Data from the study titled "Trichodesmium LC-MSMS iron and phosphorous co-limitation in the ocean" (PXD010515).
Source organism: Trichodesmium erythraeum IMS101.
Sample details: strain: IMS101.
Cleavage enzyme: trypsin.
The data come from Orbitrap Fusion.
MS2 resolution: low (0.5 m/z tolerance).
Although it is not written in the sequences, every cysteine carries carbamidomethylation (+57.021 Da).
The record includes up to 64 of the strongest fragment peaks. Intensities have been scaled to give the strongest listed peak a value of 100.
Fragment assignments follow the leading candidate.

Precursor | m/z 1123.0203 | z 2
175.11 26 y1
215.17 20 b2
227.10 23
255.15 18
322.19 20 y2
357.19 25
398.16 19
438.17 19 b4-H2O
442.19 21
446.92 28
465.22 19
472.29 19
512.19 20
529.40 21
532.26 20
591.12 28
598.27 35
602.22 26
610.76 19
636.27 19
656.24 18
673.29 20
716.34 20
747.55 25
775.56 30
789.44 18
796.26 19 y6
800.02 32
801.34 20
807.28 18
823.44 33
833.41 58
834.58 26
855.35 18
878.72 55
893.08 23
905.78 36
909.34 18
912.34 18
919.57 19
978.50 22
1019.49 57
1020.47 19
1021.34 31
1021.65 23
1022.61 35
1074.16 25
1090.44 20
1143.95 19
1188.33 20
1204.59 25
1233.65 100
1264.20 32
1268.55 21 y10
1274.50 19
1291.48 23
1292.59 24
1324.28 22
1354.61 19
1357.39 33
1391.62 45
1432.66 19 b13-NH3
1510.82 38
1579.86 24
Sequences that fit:
- VDIQDGYVSNAWTQAQM[Oxidation]FR | 90%
Modifications: oxidation on M17
Theoretical neutral mass: 2244.0270 Da
Share of listed intensity explained: 8%
Backbone bonds with an ion: 5 of 18
Protein: Hydrogen:quinone oxidoreductase (Tery_3368, Q10Z54)
Protein positions: 25-43